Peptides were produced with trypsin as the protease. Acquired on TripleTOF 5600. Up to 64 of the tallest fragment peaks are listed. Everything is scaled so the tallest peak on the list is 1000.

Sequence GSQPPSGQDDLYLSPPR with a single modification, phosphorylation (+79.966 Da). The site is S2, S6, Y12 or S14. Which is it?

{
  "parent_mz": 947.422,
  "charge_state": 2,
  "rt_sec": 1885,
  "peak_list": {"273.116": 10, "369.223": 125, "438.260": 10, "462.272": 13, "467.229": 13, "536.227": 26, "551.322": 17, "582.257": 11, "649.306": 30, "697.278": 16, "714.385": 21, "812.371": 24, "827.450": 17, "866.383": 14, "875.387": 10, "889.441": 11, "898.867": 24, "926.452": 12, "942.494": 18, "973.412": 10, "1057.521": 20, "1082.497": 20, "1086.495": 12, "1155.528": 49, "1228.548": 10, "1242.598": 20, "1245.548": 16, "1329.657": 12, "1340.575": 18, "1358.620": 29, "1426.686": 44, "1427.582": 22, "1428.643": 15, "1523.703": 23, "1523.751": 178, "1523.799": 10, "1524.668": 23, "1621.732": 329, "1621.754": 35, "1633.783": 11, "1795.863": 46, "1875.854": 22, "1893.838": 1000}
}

Looking at y(4) at 536.227, y(5) at 649.306 and b(13) at 1358.620, the match is with S14, not with Y12. What is seen for y(5) at 649.306, y(9) at 1155.528 and b(13) at 1358.620 fits S14 and does not fit S6. Fits S14, not S2: y(5) at 649.306, y(9) at 1155.528 and y(14) at 1621.732. The residue carrying it is S14: GSQPPSGQDDLYLS(+79.97)PPR.

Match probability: 0.99
Identified fragments: {"273.116": "b(3)", "369.223": "y(3)", "467.229": "b(5)", "536.227": "y(4)", "551.322": "y(5)-H3PO4", "649.306": "y(5)", "714.385": "y(6)-H3PO4", "812.371": "y(6)", "866.383": "y(15)-H2O++", "875.387": "y(15)++", "942.494": "y(8)-H3PO4", "1057.521": "y(9)-H3PO4", "1155.528": "y(9)", "1242.598": "y(11)-H3PO4", "1245.548": "b(12)", "1329.657": "y(12)-H3PO4", "1340.575": "y(11)", "1358.620": "b(13)", "1426.686": "y(13)-H3PO4", "1523.751": "y(14)-H3PO4", "1524.668": "y(13)", "1621.732": "y(14)", "1621.754": "b(16)-H3PO4", "1893.838": "precursor"}